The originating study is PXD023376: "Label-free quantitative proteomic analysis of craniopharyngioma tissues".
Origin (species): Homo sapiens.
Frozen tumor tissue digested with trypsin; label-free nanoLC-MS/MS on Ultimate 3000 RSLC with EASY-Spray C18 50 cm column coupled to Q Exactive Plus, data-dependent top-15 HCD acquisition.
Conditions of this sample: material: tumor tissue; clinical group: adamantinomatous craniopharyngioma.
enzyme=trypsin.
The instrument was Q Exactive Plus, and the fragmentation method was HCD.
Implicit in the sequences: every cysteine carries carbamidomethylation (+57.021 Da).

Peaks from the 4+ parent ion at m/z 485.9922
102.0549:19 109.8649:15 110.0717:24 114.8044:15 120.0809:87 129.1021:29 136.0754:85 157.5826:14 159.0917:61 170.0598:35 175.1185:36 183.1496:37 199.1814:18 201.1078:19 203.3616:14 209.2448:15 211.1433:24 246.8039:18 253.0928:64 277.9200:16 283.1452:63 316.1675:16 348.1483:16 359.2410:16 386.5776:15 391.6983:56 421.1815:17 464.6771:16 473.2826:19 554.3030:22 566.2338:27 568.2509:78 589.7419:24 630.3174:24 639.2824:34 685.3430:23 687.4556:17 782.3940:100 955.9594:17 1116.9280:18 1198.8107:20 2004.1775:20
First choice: DHPAFAPLYFPMELHR 0.99
Modified residues: none | Formula: C92H129N23O22S | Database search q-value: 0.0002 | Organism: Homo sapiens | Observed mass: 1939.940 Da | Residues the ladder does not order: D1-H2, P3-A4, P7-F10, E13-H15
Marked peaks: 782.3940 y_6, 120.0809 imm. F, 136.0754 imm. Y, 568.2509 b_5, 253.0928 b_2, 391.6983 y_6^2, 183.1496 internal PL-CO, 175.1185 y_1, 639.2824 b_6, 110.0717 imm. H, 211.1433 internal PL, 685.3430 y_5, 554.3030 y_4, 102.0549 imm. E, 421.1815 b_4, 316.1675 internal PAF